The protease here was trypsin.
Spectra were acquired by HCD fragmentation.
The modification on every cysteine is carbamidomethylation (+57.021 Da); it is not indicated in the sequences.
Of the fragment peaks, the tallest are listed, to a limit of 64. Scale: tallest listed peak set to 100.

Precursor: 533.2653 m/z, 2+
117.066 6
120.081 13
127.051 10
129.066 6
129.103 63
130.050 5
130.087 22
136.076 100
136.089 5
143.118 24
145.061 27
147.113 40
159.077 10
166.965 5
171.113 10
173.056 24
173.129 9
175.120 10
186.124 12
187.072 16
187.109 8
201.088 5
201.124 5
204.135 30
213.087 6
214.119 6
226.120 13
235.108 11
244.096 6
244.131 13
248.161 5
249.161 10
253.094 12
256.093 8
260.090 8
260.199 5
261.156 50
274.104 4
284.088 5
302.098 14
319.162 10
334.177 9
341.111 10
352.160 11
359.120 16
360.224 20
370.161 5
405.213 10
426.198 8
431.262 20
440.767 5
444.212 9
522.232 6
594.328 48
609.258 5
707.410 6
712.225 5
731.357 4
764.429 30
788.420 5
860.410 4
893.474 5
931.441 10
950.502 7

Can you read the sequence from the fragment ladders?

The precursor appears at m/z 533.2653 with charge 2+; its neutral mass is 1064.516 Da.

y series, C-terminal end first, starting from the mass of water plus a proton (19.018):
y1 147.113: +128.095 = K
y2 261.156: +114.043 = N
y3 360.224: +99.068 = V
y4 431.262: +71.038 = A
y5 594.328: +163.066 = Y
y6 707.410: +113.082 = L/I
y7 764.429: +57.019 = G
y8 893.474: +129.045 = E
y9 950.502: +57.028 = G
Subtracting the last y ion from MH+: 115.02 = a mass that would fit D

From the N-terminus, the b series, with one proton (1.007) as its origin:
b2 173.056: +172.049 = a gap (could be D + G, in either order)
b3 302.098: +129.042 = E
b4 359.120: +57.022 = G

The steps fix <115.02>GEGLYAVNK, where a mass stands for residues that they leave open. Each L may be isoleucine.

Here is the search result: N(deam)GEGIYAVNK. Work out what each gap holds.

The gap of 115.02 is N(deam), calculated 115.027.
The peptide's calculated mass is 1064.514 Da.

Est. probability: 99%
Fragment annotation:
136.08  immonium Y
129.10  y1-H2O
261.16  y2
594.33  y5
147.11  y1
764.43  y7
145.06  a2
173.06  b2
143.12  internal GI-CO
130.09  y1-NH3
360.22  y3
431.26  y4
359.12  b4
187.07  internal GE
302.10  b3
244.13  y2-NH3
186.12  internal VN-CO
235.11  internal YA
171.11  internal GI
405.21  internal GIYA
159.08  internal GE-CO
341.11  b4-H2O
334.18  internal GIY
950.50  y9
214.12  internal VN
707.41  y6
284.09  b3-H2O
893.47  y8
274.10  a3